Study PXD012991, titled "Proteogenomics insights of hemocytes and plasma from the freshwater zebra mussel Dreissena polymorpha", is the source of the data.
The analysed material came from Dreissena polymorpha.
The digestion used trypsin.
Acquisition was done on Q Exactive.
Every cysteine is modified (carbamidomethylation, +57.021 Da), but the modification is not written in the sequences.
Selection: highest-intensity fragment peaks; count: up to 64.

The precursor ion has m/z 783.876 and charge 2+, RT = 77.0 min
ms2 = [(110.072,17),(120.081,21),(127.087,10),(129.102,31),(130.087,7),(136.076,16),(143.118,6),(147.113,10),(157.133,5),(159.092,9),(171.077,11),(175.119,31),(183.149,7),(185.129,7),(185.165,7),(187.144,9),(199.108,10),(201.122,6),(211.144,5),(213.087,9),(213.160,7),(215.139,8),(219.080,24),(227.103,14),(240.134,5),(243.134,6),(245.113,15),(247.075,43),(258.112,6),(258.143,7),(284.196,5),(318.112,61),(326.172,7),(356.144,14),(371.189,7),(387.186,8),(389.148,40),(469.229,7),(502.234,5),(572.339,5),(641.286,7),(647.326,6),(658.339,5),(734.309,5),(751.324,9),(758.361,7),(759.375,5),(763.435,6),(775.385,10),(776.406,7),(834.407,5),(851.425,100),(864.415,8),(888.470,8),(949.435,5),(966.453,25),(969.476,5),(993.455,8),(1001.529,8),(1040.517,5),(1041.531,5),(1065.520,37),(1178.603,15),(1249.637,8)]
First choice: DMAAIVDPISYTDR (prob. 99%)
PTMs: none; Monoisotopic mass: 1565.7396 Da; Bond coverage: 8 of 13; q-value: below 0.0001
Fragment assignments: y1 175.119; y5 641.286; y7 851.425; y8 966.453; y9 1065.520; y10 1178.603; y11 1249.637; b2 247.075; b3 318.112; b4 389.148; b5 502.234; y7-NH3 834.407; y8-NH3 949.435; a2 219.080; int AI-CO 157.133; int PI-CO 183.149; int AI 185.129; int IV-CO 185.165; int IS 201.122; int PI 211.144; int DP 213.087; int IV 213.160; int AIV 284.196; int DPI 326.172; imm Y 136.076